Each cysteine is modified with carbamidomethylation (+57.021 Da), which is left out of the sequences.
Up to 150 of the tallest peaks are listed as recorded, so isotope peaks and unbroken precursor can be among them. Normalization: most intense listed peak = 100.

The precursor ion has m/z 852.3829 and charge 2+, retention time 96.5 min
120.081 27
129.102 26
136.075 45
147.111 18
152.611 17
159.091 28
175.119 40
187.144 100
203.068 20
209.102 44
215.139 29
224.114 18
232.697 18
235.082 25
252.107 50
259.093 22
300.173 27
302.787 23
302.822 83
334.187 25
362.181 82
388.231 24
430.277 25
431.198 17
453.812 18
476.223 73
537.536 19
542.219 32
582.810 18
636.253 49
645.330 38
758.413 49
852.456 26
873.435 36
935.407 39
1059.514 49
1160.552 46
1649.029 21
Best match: (pyro)-QIHNCWLLNHAGEE
Estimated confidence: 0.90
Modifications: cyclisation to pyroglutamate on the N-terminus
Molecular formula: C74H106N22O23S
Calculated mass: 1702.7522 Da
Explained intensity: 26%
Cleavages seen: 5 of 13
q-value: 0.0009
Taxon: Proteus mirabilis
Measured neutral mass: 1702.751 Da
Annotated peaks: {"159.091": "immonium W", "259.093": "y2-H2O", "334.187": "a3", "362.181": "b3", "476.223": "b4", "542.219": "y5", "636.253": "b5", "935.407": "b7"}
Apparently also in the isolation window: TLDSQTWDIAADNVR (2+), giving y1 175.119, b2 215.139, y3 388.231, y6 645.330, y7 758.413, y8 873.435, y9 1059.514

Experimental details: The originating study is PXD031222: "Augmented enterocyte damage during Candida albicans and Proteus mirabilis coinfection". Species in the dataset: Candida albicans and Proteus mirabilis HI4320. Sample details: strain: HI4320; medium: KBM cell culture medium; treatment: none (unconditioned medium); time: 5 h. The peptides come from proteins digested with trypsin. Acquisition was done on Q Exactive HF.